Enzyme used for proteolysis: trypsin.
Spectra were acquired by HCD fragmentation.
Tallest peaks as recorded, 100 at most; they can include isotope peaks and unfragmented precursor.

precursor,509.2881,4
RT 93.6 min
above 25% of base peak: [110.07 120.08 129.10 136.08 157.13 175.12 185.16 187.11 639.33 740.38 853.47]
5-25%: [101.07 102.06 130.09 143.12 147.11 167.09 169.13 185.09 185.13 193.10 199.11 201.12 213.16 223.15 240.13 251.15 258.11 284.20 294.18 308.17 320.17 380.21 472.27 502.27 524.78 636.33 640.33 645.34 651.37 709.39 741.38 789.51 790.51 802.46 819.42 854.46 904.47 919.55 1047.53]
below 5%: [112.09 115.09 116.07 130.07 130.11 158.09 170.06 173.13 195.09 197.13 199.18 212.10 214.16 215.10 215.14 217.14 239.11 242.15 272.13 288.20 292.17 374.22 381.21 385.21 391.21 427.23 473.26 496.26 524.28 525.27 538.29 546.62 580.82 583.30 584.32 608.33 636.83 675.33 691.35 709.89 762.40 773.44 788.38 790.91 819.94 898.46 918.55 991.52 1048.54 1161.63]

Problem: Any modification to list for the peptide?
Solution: None.

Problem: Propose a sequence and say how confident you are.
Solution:
  VLALGYKELGHLTHQQAR 0.99

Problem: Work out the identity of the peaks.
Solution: 175.12 -> y1 | 374.22 -> y3 | 502.27 -> y4 | 639.33 -> y5 | 320.17 -> y5^2 | 740.38 -> y6 | 853.47 -> y7 | 427.23 -> y7^2 | 1047.53 -> y9 | 524.28 -> y9^2 | 580.82 -> y10^2 | 645.34 -> y11^2 | 709.39 -> y12^2 | 473.26 -> y12^3 | 790.91 -> y13^2 | 819.42 -> y14^2 | 546.62 -> y14^3 | 584.32 -> y15^3 | 213.16 -> b2 | 284.20 -> b3 | 158.09 -> y1-NH3 | 636.33 -> y11-H2O^2 | 185.16 -> a2 | 157.13 -> internal LA-CO | 167.09 -> internal GH-CO | 185.13 -> internal LA | 195.09 -> internal GH | 197.13 -> internal LT-H2O | 215.14 -> internal LT | 223.15 -> internal HL-CO | 239.11 -> internal TH | 242.15 -> internal ALG | 251.15 -> internal HL | 292.17 -> internal YK | 308.17 -> internal LGH | 101.07 -> imm Q | 102.06 -> imm E | 110.07 -> imm H | 112.09 -> imm R-NH3 | 136.08 -> imm Y | 214.16 -> b2 13C | 524.78 -> y9^2 13C | 636.83 -> y11-H2O^2 13C | 640.33 -> y5 13C | 709.89 -> y12^2 13C | 854.46 -> y7 13C | 1048.54 -> y9 13C

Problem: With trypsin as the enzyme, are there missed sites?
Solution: Yes: after K7 (1 in all).

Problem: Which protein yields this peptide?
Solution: Endoplasmic reticulum transmembrane helix translocase (ATP13A1, Q9HD20), residues 685 to 702.

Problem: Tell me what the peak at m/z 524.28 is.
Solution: m/z 524.28 represents y9^2, namely the last 9 residues (GHLTHQQAR), charge 2+.